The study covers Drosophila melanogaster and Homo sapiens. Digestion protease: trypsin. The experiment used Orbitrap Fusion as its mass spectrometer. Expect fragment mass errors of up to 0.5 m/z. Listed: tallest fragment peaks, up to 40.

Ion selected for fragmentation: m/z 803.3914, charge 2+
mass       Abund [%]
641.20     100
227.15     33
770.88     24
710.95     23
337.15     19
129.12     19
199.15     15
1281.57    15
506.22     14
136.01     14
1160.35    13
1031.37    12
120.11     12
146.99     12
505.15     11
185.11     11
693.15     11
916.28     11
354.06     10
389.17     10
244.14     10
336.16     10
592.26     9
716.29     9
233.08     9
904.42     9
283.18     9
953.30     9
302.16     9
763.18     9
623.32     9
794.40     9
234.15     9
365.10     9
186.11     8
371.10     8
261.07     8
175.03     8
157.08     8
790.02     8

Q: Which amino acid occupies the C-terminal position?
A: K = lysine.

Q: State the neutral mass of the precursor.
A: Using (m/z − 1.00728) × 2, the mass is 1604.768 Da.

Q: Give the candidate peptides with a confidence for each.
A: ANPYEDISQQELAK
Reliability: very high

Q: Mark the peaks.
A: 136.01 imm(Y) | 146.99 y1 | 710.95 y12²⁺ | 716.29 y6 | 794.40 precursor-H2O²⁺ | 916.28 y8 | 1031.37 y9 | 1160.35 y10